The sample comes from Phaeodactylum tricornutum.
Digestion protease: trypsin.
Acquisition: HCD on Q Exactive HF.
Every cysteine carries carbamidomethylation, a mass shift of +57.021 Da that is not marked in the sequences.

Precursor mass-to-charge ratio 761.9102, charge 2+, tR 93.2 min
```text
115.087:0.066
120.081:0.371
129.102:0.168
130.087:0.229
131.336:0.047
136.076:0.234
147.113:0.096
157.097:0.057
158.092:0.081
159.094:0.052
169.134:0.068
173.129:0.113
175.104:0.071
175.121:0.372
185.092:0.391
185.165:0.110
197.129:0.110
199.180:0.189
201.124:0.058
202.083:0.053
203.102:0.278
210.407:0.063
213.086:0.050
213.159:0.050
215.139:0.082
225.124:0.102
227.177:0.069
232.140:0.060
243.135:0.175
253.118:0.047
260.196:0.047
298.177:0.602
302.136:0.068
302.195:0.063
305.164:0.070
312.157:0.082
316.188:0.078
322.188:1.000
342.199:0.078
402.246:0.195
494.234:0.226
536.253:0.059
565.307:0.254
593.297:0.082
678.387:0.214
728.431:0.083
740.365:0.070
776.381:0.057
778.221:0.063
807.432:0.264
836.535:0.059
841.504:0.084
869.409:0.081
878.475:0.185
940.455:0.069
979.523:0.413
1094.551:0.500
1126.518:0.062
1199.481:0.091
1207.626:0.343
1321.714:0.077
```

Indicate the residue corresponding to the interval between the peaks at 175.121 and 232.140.
The step is 57.019; glycine (G) has residue mass 57.021 and matches it.

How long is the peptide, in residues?
Number of residues: 14.

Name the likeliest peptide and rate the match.
TTLLDTAELYGLGR
Estimated confidence: confident, 99%
Next best: none found

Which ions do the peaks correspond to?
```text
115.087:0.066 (unknown)
120.081:0.371 (unknown)
129.102:0.168 (unknown)
130.087:0.229 (unknown)
131.336:0.047 (unknown)
136.076:0.234 (imm Y)
147.113:0.096 (unknown)
157.097:0.057 (unknown)
158.092:0.081 (y1-17)
159.094:0.052 (unknown)
169.134:0.068 (unknown)
173.129:0.113 (unknown)
175.104:0.071 (a2)
175.121:0.372 (y1)
185.092:0.391 (b2-18)
185.165:0.110 (unknown)
197.129:0.110 (internal-TL-18)
199.180:0.189 (internal-LL-28)
201.124:0.058 (unknown)
202.083:0.053 (unknown)
203.102:0.278 (b2)
210.407:0.063 (unknown)
213.086:0.050 (unknown)
213.159:0.050 (unknown)
215.139:0.082 (internal-TL)
225.124:0.102 (internal-EL-18)
227.177:0.069 (internal-LL)
232.140:0.060 (y2)
243.135:0.175 (internal-EL)
253.118:0.047 (unknown)
260.196:0.047 (unknown)
298.177:0.602 (b3-18)
302.136:0.068 (internal-TAE)
302.195:0.063 (unknown)
305.164:0.070 (unknown)
312.157:0.082 (unknown)
316.188:0.078 (b3)
322.188:1.000 (unknown)
342.199:0.078 (internal-LLD)
402.246:0.195 (y4)
494.234:0.226 (unknown)
536.253:0.059 (unknown)
565.307:0.254 (y5)
593.297:0.082 (unknown)
678.387:0.214 (y6)
728.431:0.083 (unknown)
740.365:0.070 (unknown)
776.381:0.057 (unknown)
778.221:0.063 (unknown)
807.432:0.264 (y7)
836.535:0.059 (unknown)
841.504:0.084 (unknown)
869.409:0.081 (unknown)
878.475:0.185 (y8)
940.455:0.069 (unknown)
979.523:0.413 (y9)
1094.551:0.500 (y10)
1126.518:0.062 (unknown)
1199.481:0.091 (unknown)
1207.626:0.343 (y11)
1321.714:0.077 (unknown)
```

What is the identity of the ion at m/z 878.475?
The m/z 878.475 peak is y8, meaning the last 8 residues (AELYGLGR), charge 1+.

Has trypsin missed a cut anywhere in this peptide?
Count: 0.